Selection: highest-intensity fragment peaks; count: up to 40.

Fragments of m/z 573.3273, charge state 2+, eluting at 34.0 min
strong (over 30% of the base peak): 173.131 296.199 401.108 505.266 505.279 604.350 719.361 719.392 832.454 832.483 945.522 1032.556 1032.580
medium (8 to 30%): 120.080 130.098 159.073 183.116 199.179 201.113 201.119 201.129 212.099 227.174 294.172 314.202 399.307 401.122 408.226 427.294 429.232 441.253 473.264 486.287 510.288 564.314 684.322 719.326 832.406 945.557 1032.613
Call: ISLIDVPNFK
Confidence: 99%
Modified residues: none
Molecular formula: C54H88N12O15
Monoisotopic mass: 1144.6492 Da
Mass error: -8.0 ppm
Explained intensity: 34%
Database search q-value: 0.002
Neutral mass: 1144.640 Da
Order not fixed by the main ion series: N8-K10
Annotated peaks: 120.08 is imm. F | 173.13 is a2 | 183.12 is b2-H2O | 227.17 is internal LI | 296.20 is b3-H2O | 408.23 is y3 | 427.29 is b4 | 505.28 is y4 | 604.35 is y5 | 832.45 is y7 | 945.56 is y8 | 1032.58 is y9

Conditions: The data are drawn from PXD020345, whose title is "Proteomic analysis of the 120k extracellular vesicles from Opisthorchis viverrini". The sample analysed here came from Opisthorchis viverrini. The sample: material: 120k extracellular vesicles from adult worm excretory/secretory products; medium: RPMI 1640 with 1% glucose; extract: surface peptides (trypsin shaving). The sample was digested using trypsin. The instrument was TripleTOF 6600.